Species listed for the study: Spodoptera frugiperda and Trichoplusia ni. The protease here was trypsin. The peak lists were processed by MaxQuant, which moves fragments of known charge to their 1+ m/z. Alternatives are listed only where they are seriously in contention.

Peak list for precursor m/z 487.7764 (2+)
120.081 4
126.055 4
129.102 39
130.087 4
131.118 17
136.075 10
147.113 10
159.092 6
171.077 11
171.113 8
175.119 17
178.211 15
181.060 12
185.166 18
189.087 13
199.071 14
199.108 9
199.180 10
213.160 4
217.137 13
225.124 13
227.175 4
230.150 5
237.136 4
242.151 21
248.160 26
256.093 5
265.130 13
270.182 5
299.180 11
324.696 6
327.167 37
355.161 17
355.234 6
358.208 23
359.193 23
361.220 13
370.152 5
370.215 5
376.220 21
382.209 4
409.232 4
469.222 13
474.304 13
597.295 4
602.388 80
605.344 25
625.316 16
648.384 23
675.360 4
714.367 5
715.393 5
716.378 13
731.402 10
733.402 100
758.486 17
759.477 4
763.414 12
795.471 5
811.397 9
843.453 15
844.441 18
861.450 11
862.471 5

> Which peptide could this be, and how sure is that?
LQQMLSVR
Estimated probability: 0.99

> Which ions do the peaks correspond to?
mz,ion
175.119,y(1)
225.124,b(2)-NH3
242.151,b(2)
361.220,y(3)
474.304,y(4)
605.344,y(5)
715.393,y(6)-H2O
716.378,y(6)-NH3
733.402,y(6)
843.453,y(7)-H2O
844.441,y(7)-NH3

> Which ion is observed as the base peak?
What appears at m/z 733.402 is y(6), namely the last 6 residues (QMLSVR), charge 1+.

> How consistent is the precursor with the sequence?
Compared with the calculated m/z (487.7762), the error amounts to +0.4 ppm.